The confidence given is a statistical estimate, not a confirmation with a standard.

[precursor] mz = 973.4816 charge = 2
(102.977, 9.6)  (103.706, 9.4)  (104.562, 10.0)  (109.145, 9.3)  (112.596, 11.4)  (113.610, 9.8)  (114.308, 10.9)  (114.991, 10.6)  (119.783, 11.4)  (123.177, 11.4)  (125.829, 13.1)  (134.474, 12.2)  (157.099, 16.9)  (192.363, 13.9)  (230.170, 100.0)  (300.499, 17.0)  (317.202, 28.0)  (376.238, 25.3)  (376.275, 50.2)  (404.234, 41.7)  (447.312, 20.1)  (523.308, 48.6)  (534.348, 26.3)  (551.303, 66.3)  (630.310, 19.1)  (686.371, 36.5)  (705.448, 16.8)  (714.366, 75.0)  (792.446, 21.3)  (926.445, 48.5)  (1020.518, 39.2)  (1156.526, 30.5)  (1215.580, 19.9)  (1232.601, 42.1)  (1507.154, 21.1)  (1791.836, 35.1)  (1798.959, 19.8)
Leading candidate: (+229.16)-SSFYPDGGDQESAK(+229.16) (0.99)
Calculated mass: 1944.9471 Da; Precursor mass error: +0.8 ppm; Bonds covered: 8 of 13; Organism: Canis lupus
Peaks accounted for: 376.28 is y1+; 447.31 is y2+; 534.35 is y3+; 1020.52 is y8+; 1232.60 is y10+; 317.20 is b1+; 404.23 is b2+; 551.30 is b3+; 714.37 is b4+; 926.45 is b6+; 1215.58 is y10-NH3+; 376.24 is a2+; 523.31 is a3+; 686.37 is a4+; 230.17 is whole tag

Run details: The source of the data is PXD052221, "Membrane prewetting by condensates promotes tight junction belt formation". Sample: Canis lupus familiaris. Sample details: strain: MDCK-II. Enzymatic digestion was performed using trypsin. The instrument was Orbitrap Fusion Lumos.